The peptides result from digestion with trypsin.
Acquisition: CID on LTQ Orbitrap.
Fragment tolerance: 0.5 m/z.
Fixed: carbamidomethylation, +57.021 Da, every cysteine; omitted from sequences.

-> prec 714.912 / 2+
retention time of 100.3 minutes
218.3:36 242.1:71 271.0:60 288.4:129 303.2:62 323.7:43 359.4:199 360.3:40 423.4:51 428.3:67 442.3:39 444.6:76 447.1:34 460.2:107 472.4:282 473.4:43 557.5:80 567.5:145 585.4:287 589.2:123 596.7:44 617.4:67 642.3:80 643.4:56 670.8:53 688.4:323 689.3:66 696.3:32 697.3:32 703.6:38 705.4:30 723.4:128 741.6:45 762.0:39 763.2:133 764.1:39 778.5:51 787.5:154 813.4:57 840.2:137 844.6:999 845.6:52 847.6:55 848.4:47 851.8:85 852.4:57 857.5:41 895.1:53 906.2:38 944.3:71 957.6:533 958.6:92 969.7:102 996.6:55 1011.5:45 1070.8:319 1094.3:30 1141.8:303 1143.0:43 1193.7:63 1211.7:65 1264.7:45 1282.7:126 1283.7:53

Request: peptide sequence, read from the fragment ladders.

Precursor (2+) at m/z 714.912: neutral mass 1427.809 Da.

y ladder (C-terminus first), start = water + proton (19.018):
y2 218.3: +199.3 = a gap (could be A + K/Q, in either order)
y4 460.2: +241.9 = a gap (could be E + L/I, or K/Q + N, in either order)
y5 589.2: +129.0 = E
y6 688.4: +99.2 = V
y7 787.5: +99.1 = V
y8 844.6: +57.1 = G
y9 957.6: +113.0 = L/I
y10 1070.8: +113.2 = L/I
y11 1141.8: +71.0 = A
From the last y ion to the whole peptide (MH+): 287.0 = a gap (could be M + R, or T + W, in either order)

b ladder (N-terminus first), start = proton (1.007):
b2 288.4: +287.4 = a gap (could be M + R, or T + W, in either order)
b3 359.4: +71.0 = A
b4 472.4: +113.0 = L/I
b5 585.4: +113.0 = L/I
b6 642.3: +56.9 = G
b7 741.6: +99.3 = V
b9 969.7: +228.1 = a gap (could be D + L/I, or E + V, or M + P, or N + N, in either order)
b11 1211.7: +242.0 = a gap (could be E + L/I, or K/Q + N, in either order)
b12 1282.7: +71.0 = A
From: last b ion; to: whole peptide (MH+ - H2O); difference: 128.1 = K/Q

So far the sequence reads [gap 287.4]ALLGVVE[gap 242.0]A(K/Q), with masses in place of the unread parts. Leu and Ile weigh the same, so both are written L.

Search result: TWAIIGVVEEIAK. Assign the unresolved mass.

287.4 Da is TW, whose residues add up to 287.127.
242.0 Da is EI, whose residues add up to 242.127.
Calculated mass 1427.802 Da; observed 1427.809 Da.

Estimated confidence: very strong
Annotated peaks:
  218.3 y2
  288.4 b2
  359.4 b3
  360.3 b3 isotope
  442.3 y4-H2O
  460.2 y4
  472.4 b4
  473.4 b4 isotope
  557.5 a5
  567.5 b5-H2O
  585.4 b5
  589.2 y5
  642.3 b6
  688.4 y6
  689.3 y6 isotope
  723.4 b7-H2O
  741.6 b7
  787.5 y7
  844.6 y8
  845.6 y8 isotope
  957.6 y9
  958.6 y9 isotope
  969.7 b9
  1070.8 y10
  1141.8 y11
  1193.7 b11-H2O
  1211.7 b11
  1264.7 b12-H2O
  1282.7 b12
  1283.7 b12 isotope